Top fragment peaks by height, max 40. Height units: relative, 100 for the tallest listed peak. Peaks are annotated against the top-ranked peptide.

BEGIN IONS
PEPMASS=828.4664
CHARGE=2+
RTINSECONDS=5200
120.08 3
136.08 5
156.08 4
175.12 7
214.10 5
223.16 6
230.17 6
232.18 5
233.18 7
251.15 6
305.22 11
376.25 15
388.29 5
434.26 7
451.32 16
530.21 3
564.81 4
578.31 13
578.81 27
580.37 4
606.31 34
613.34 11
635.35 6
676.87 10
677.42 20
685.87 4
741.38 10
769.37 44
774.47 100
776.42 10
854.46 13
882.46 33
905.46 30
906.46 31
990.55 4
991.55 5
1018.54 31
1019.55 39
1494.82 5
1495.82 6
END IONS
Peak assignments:
- y1 +K[TMTpro], 451.32
- y2 +E, 580.37
- y3 +P, 677.42
- y4 +P, 774.47
- b1 +[TMTpro]-E, 434.26
- b3 +GD, 606.31
- b4 +Y, 769.37
- b5 +I, 882.46
- a4, 741.38
- a5, 854.46
- immonium Y, 136.08
- tag ion, 305.22
Top hit: [TMTpro]-EGDYIPPEK[TMTpro] - 0.99
Modified residues: a TMTpro tag on the N-terminus and a TMTpro tag on K9
Formula: C63[13C]14H120N12[15N]4O23
Theoretical neutral mass: 1654.9063 Da
Mass error: +7.2 ppm
Share of listed intensity explained: 49%
Source protein: Pescadillo homolog (Pes1, Q9EQ61)
Organism: Mus musculus

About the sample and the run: Organism: Mus musculus. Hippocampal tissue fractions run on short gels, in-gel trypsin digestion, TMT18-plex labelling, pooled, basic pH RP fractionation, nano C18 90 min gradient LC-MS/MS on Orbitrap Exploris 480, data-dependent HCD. Recorded for this sample: run type: fraction series; material: hippocampus; fraction: 27. Digestion protease: trypsin. Acquired on Orbitrap Exploris 480 with HCD.